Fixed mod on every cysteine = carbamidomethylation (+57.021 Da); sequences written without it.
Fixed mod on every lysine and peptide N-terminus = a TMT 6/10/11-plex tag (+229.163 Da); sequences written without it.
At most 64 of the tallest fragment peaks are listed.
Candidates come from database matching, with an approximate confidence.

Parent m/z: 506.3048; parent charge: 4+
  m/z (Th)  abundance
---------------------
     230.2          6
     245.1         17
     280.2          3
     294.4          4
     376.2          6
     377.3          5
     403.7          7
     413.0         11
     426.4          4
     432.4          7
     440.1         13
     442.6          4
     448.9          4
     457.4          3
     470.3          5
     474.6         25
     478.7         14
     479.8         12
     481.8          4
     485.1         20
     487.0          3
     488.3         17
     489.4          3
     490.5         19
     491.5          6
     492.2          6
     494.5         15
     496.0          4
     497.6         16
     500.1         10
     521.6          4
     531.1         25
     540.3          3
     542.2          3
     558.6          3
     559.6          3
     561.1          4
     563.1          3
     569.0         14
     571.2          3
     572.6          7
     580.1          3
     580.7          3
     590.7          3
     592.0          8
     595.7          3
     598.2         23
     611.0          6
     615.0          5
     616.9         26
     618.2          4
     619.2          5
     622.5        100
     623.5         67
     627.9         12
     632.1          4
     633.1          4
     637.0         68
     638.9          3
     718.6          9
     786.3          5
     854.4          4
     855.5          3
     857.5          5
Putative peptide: KYEKPQELSGR (prob. 90%)
PTMs: only the fixed ones
Formula: C82[13C]12H155N20[15N]3O25
Calculated monoisotopic mass: 2021.1878 Da
Mass error: +1.1 ppm
Matched intensity: 26%
Bonds covered: 7 of 10
Source protein: Lysine-specific demethylase 2B (KDM2B, Q8NHM5)
Protein positions: 805-815
Organism: Homo sapiens
Observed mass: 2021.190 Da
Residues the ladder does not order: E3-K4, P5-Q6, S9-G10
Peaks accounted for:
432.4 → y4+
488.3 → b6+++
531.1 → b7+++
569.0 → b8+++
616.9 → b10+++
627.9 → y9-H2O++
637.0 → y9++
718.6 → y10++
786.3 → y7+

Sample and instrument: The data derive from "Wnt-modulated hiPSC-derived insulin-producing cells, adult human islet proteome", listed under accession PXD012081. The origin of the sample is Homo sapiens. Recorded for this sample: run type: fraction series; material: hiPSC-derived pancreatic endocrine cells and adult pancreatic islets (mixed in TMT pool); extract: basic pH reversed-phase peptide fraction. Cleaved with trypsin. Peptides were fragmented with CID and the spectra were recorded on Orbitrap Fusion. The fragment scans are low resolution (about ±0.5 m/z).